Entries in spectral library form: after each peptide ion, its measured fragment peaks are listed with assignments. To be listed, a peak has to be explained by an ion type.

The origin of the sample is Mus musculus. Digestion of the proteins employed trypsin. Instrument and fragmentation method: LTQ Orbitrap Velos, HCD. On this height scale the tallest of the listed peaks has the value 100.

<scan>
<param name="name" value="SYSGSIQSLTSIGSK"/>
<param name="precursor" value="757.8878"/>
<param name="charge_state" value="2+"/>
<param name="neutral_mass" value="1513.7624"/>
<mz>101.072 129.102 136.076 147.113 173.128 201.123 223.108 251.103 291.166 491.284 592.329 705.414 792.443 902.484 903.475 920.499 1177.632</mz>
<i>11 35 47 10 6 10 100 23 34 19 7 7 36 9 20 30 8</i>
<label>"Imm-Q" "y1-H2O" "Imm-Y" "y1" "SI-CO internal" "SI internal" "a2" "b2" "y3" "y5" "y6" "y7" "y8" "y9-H2O" "y9-NH3" "y9" "y12"</label>
</scan>
Conf.: 0.99